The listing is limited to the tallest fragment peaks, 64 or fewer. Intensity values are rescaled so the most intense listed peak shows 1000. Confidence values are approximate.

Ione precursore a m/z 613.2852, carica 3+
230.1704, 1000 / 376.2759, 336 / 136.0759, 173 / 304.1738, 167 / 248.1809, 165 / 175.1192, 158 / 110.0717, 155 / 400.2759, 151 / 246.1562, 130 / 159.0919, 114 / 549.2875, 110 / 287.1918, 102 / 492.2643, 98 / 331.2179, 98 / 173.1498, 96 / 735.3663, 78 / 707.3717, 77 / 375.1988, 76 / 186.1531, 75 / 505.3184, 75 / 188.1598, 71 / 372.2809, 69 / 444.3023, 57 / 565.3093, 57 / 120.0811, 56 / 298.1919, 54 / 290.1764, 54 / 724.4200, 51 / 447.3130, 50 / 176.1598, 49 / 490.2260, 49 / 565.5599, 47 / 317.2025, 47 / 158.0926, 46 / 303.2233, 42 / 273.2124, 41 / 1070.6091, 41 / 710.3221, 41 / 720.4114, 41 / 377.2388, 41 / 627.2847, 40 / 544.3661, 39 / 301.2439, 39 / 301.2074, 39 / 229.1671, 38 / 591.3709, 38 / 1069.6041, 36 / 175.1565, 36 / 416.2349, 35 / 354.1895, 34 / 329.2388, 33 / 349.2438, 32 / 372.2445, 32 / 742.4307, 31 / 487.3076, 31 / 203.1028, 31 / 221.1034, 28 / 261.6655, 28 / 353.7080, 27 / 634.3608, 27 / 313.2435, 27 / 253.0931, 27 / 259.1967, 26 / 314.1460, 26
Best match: [TMT6plex]-FDGWVTEM[Oxidation]HDEAR
Probability correct: 99%
Other possibilities: nothing close
Modified residues: a TMT 6/10/11-plex tag on the N-terminus and oxidation on M8
Error: +1.8 ppm
Matched intensity: 45%
Backbone bonds with an ion: 9 of 12
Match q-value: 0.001
Measured neutral mass: 1836.834 Da
Ion assignments:
230.1704  cleaved tag
175.1192  y1
110.0717  imm(H)
246.1562  y2
159.0919  imm(W)
549.2875  b3
492.2643  b2
735.3663  b4
707.3717  a4
375.1988  y3
120.0811  imm(F)
490.2260  y4
158.0926  y1-NH3
710.3221  y6-CH4SO
377.2388  b1
627.2847  y5
349.2438  a1
314.1460  y5^2+

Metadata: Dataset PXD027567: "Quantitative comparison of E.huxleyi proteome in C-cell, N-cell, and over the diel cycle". Sampled organism(s): Emiliania huxleyi. The protein sample was treated with trypsin for digestion. Fragmentation by HCD; spectra measured on Q Exactive HF.